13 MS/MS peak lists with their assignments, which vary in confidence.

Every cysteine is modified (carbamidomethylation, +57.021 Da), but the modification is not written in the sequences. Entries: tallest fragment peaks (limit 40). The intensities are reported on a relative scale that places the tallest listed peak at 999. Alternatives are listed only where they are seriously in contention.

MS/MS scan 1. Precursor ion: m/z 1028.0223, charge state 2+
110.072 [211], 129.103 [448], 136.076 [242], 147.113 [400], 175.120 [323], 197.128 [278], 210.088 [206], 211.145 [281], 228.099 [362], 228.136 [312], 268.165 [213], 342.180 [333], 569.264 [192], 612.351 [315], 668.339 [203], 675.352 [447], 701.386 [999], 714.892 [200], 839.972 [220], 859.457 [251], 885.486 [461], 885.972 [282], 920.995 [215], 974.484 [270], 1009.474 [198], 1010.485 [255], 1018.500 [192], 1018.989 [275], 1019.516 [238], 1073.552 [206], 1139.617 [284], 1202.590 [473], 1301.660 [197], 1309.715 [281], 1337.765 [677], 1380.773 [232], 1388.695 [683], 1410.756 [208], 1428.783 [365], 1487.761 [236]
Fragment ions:
147.113	y1 +K
612.351	y5
1139.617	y10
1309.715	y12 +GL
1410.756	y13 +T
228.136	b2 +VQ
129.103	y1-H2O
1019.516	p-NH3++
110.072	Imm-H
Suggested sequence: VQDTSNTGLGEDIIHQLSK
Estimated confidence: probable, 90%

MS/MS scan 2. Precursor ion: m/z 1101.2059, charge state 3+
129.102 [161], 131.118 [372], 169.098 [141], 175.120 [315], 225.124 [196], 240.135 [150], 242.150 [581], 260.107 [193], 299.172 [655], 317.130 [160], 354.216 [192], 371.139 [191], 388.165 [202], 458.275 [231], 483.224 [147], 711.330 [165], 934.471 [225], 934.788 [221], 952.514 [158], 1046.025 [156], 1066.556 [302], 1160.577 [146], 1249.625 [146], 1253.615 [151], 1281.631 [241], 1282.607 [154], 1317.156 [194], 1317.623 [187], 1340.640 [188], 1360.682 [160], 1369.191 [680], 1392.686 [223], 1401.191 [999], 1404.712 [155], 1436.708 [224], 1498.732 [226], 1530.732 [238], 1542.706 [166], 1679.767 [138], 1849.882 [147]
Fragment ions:
175.120	y1 +R
1253.615	y9
1340.640	y10 +S
1542.706	y12 +SD
1679.767	y13 +H
1849.882	y15 +GL
1046.025	y17++ +KI
1281.631	y22++
1317.156	y23++ +A
1401.191	y25++ +PA
1436.708	y26++ +A
1530.732	y28++ +GM
242.150	b2 +LQ
299.172	b3 +G
1249.625	y22-CH4SO++
1369.191	y25-CH4SO++
1392.686	y25-NH3++
1404.712	y26-CH4SO++
1498.732	y28-CH4SO++
225.124	b2-NH3
169.098	int AP
240.135	int APA
260.107	int GMA
317.130	int QGM
388.165	int QGMA
483.224	int PAAGAD
Suggested sequence: LQGMAPAAGADLDKIGLHSDSQEELWM[Oxidation]FVR
Estimated confidence: probable, 90%

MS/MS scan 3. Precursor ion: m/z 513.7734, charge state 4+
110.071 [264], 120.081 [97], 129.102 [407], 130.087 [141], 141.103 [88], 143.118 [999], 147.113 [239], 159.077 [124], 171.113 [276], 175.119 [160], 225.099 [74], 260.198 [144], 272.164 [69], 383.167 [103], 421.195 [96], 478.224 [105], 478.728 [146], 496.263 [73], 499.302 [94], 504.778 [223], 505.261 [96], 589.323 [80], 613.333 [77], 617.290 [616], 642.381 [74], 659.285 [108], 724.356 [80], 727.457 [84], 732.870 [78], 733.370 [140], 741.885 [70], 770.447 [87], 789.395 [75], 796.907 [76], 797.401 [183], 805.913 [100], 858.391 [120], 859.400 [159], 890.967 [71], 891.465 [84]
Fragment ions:
147.113	y1 +K
260.198	y2 +L
589.323	y5 +AEE
613.333	y10++
741.885	y12++ +QE
805.913	y13++ +Q
890.967	y15++ +GL
171.113	b2 +AV
272.164	b3 +T
129.102	y1-H2O
130.087	y1-NH3
733.370	y12-NH3++
796.907	y13-H2O++
797.401	y13-NH3++
143.118	a2
159.077	int TG
110.071	Imm-H
891.465	y15++ M+1
Suggested sequence: AVTGLQQEHDKQKAEELK
Estimated confidence: probable, 90%

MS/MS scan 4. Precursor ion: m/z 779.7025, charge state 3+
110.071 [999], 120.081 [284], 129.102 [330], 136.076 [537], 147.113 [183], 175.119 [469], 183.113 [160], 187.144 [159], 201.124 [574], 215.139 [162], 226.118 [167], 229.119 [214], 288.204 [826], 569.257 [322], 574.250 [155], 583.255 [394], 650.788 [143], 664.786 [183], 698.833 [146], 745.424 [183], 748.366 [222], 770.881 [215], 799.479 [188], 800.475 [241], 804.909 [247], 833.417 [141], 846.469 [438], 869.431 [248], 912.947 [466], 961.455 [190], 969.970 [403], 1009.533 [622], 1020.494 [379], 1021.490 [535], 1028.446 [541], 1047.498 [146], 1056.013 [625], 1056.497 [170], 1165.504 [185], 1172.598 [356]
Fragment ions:
175.119	y1 +R
288.204	y2 +L
745.424	y6
846.469	y7 +T
1009.533	y8 +Y
1172.598	y9 +Y
1028.446	b10
1165.504	b11 +H
583.255	b11++
664.786	b12++ +Y
574.250	b11-H2O++
187.144	int TI-CO
201.124	int DL-CO
215.139	int TI
229.119	int DL
110.071	Imm-H
136.076	Imm-Y
Suggested sequence: [Gln->pyro-Glu]-QGPGPSRDYSHYYTTIQDLR
Estimated confidence: probable, 90%

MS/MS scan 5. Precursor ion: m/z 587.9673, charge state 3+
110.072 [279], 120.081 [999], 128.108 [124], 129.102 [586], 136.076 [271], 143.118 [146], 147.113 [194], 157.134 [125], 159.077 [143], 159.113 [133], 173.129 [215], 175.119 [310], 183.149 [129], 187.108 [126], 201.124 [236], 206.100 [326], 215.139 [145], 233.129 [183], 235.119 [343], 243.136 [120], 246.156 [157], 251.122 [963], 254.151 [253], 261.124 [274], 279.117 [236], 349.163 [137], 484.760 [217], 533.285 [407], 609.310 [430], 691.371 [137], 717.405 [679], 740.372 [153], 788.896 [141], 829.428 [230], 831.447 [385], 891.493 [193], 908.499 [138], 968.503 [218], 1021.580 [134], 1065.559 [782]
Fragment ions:
175.119	y1 +R
717.405	y6
831.447	y7 +N
968.503	y8 +H
484.760	y8++
1065.559	y9 +P
533.285	y9++
279.117	b2 +MF
251.122	a2
159.077	int AS
173.129	int SL-CO
201.124	int SL
235.119	int PH
349.163	int PHN
110.072	Imm-H
120.081	Imm-F
Suggested sequence: MFASLFPHNPQFIGR
Estimated confidence: probable, 90%

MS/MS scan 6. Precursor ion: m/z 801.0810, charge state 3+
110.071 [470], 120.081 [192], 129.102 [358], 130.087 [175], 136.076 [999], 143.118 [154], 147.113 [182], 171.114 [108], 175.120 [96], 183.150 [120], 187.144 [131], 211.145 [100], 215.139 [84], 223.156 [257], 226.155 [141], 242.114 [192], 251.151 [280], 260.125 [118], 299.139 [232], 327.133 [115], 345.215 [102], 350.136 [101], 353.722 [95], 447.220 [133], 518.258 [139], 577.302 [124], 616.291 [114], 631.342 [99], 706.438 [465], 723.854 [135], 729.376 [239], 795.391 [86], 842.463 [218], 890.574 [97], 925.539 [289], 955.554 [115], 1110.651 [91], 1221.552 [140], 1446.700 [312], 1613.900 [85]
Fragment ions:
147.113	y1 +K
1221.552	y11
1446.700	y13 +PK
723.854	y13++
251.151	b2 +HL
616.291	b5 +SMF
729.376	b6 +I
842.463	b7 +L
955.554	b8 +L
129.102	y1-H2O
130.087	y1-NH3
223.156	a2
110.071	Imm-H
120.081	Imm-F
Suggested sequence: HLSMFILLPKDVEDESTGLEK
Estimated confidence: probable, 90%

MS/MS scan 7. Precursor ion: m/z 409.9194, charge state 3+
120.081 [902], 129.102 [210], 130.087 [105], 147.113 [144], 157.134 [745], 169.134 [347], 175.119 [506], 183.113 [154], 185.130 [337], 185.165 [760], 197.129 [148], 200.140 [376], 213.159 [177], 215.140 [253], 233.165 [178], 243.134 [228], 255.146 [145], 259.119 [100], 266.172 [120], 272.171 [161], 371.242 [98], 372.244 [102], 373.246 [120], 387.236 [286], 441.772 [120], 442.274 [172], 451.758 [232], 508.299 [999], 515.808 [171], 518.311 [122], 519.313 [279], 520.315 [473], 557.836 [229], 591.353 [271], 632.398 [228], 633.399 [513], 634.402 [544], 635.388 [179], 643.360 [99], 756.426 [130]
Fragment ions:
175.119	y1 +R
266.172	y4++ +SLR
387.236	y6++ +LE
451.758	y7++ +E
508.299	y8++ +L
557.836	y9++ +V
213.159	b2 +LV
518.311	b9-H2O++
185.165	a2
Suggested sequence: LVLELESLRR
Estimated confidence: secure, 99%

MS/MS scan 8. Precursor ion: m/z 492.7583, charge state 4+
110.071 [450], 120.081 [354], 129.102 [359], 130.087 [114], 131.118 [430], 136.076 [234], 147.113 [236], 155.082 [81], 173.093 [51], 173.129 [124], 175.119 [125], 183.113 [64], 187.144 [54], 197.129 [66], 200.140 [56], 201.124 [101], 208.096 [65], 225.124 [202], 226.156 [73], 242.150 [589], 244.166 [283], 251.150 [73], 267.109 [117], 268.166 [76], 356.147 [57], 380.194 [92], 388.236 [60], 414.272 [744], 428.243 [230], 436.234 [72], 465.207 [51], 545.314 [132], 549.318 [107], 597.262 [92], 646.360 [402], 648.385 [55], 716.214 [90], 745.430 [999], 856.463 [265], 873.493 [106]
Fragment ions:
147.113	y1 +K
244.166	y2 +P
201.124	b2 +LS
129.102	y1-H2O
130.087	y1-NH3
226.156	y2-H2O
183.113	b2-H2O
173.129	a2
380.194	int LEH
110.071	Imm-H
120.081	Imm-F
Suggested sequence: LSM[Oxidation]M[Oxidation]IHPAAFTLEHIPK
Estimated confidence: uncertain, 60%
Lower-ranked matches: anything else [uncertain, 40%]

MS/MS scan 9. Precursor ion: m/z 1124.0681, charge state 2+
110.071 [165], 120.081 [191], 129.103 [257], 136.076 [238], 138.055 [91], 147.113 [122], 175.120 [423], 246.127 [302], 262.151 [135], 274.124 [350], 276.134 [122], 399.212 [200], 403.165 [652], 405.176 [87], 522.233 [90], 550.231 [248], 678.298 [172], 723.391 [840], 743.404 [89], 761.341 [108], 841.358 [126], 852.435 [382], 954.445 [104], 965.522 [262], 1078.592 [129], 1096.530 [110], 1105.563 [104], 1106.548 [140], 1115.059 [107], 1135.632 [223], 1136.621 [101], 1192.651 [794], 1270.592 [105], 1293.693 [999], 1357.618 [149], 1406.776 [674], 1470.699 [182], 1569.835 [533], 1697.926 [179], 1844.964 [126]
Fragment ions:
175.120	y1 +R
262.151	y2 +S
399.212	y3 +H
723.391	y6 +PQV
852.435	y7 +E
965.522	y8 +I
1078.592	y9 +L
1135.632	y10 +G
1192.651	y11 +G
1293.693	y12 +T
1406.776	y13 +L
1569.835	y14 +Y
1697.926	y15 +Q
1844.964	y16 +F
274.124	b2 +CL
403.165	b3 +E
550.231	b4 +F
678.298	b5 +Q
841.358	b6 +Y
954.445	b7 +L
246.127	a2
1115.059	p-H2O++
276.134	int FQ
405.176	int EFQ
110.071	Imm-H
120.081	Imm-F
136.076	Imm-Y
Suggested sequence: CLEFQYLTGGLIEPQVHSR
Estimated confidence: secure, 99%

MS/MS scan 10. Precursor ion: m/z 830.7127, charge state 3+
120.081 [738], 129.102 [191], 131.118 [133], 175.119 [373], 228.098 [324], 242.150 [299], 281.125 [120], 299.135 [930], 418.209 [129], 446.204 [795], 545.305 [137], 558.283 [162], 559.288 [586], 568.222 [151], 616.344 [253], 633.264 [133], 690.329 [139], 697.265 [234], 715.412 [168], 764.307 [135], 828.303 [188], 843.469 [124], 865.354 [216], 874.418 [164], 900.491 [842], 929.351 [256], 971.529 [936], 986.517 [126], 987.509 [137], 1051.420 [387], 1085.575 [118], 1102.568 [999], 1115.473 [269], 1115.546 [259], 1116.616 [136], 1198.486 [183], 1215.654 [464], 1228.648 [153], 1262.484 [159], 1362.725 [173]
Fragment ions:
175.119	y1 +R
568.222	y4 +M[Oxidation]MD
697.265	y5 +E
828.303	y6 +M
929.351	y7 +T
1262.484	y10 +FGE
242.150	b2 +IQ
986.517	b9
558.283	b10++ +E
1228.648	b11 +L
633.264	y5-CH4SO
764.307	y6-CH4SO
865.354	y7-CH4SO
1051.420	y9-CH4SO
1198.486	y10-CH4SO
120.081	Imm-F
Suggested sequence: IQSVKTEAEELFGETMEM[Oxidation]MDR
Estimated confidence: uncertain, 50%
Lower-ranked matches: IQSVKTEAEELFGETMEMM[Oxidation]DR [uncertain, 40%]
The doubt is over which residue is modified.

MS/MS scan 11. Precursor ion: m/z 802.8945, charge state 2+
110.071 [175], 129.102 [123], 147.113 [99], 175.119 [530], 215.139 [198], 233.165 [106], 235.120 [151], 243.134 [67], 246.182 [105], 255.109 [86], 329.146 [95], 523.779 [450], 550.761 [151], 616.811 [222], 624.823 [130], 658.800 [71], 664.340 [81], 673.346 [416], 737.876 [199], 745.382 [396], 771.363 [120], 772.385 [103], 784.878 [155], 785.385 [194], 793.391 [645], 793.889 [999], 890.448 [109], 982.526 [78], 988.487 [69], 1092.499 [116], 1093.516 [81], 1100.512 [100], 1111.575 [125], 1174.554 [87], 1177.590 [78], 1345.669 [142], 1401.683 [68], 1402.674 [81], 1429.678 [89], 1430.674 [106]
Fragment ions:
175.119	y1 +R
745.382	y14++
988.487	b9
1174.554	b11 +GE
1430.674	b14 +QGA
255.109	b2-NH3
1402.674	a14
793.889	p-H2O++
Suggested sequence: DRLGQSSMLGEQGAR
Estimated confidence: probable, 90%

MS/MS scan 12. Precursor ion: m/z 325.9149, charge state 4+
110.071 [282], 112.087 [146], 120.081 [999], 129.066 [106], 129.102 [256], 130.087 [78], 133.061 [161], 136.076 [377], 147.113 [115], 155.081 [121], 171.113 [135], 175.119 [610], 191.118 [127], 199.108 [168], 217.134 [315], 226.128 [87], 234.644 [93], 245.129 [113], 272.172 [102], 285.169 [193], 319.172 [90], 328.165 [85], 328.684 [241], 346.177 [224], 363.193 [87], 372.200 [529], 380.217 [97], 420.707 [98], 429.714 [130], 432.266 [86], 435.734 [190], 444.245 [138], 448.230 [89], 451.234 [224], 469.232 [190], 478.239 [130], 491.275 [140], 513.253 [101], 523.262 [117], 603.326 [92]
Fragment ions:
175.119	y1 +R
234.644	y3++ +HR
285.169	y4++ +T
328.684	y5++ +S
372.200	y6++ +S
429.714	y7++ +D
478.239	y8++ +P
199.108	b2 +TP
346.177	b3 +F
226.128	y3-NH3++
363.193	y6-H2O++
420.707	y7-H2O++
469.232	y8-H2O++
328.165	b3-H2O
171.113	a2
217.134	int PF-CO
245.129	int PF
110.071	Imm-H
112.087	Imm-R-NH3
120.081	Imm-F
Suggested sequence: TPFPDSSTHRR
Estimated confidence: secure, 99%

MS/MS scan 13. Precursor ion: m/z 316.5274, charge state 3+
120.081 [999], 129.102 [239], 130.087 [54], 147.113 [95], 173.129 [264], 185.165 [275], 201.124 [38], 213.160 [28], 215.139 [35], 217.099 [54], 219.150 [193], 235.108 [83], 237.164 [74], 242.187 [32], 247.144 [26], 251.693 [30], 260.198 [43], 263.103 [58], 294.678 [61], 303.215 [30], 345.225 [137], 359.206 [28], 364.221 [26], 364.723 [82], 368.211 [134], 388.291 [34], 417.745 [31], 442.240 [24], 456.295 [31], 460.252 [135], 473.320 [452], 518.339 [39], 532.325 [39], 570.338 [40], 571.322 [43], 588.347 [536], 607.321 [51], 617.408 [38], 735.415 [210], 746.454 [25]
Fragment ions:
147.113	y1 +K
303.215	y2 +R
473.320	y4 +GL
237.164	y4++
588.347	y5 +D
294.678	y5++
735.415	y6 +F
368.211	y6++
417.745	y7++ +V
213.160	b2 +LV
129.102	y1-H2O
130.087	y1-NH3
456.295	y4-NH3
570.338	y5-H2O
571.322	y5-NH3
359.206	y6-H2O++
185.165	a2
219.150	int VF-CO
235.108	int FD-CO
247.144	int VF
263.103	int FD
442.240	int DGLR
120.081	Imm-F
Suggested sequence: LVFDGLRK
Estimated confidence: secure, 99%

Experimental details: Origin (species): Homo sapiens. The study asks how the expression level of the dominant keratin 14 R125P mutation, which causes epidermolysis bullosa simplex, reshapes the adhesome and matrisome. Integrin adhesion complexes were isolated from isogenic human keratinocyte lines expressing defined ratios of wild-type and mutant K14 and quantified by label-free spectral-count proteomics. Recorded for this sample: material: integrin adhesion complexes from keratinocytes; time: 72 h culture; extract: DTBP-crosslinked integrin adhesion complex isolation, in-gel trypsin digestion. Proteins were proteolysed with trypsin. The instrument used was Q Exactive HF.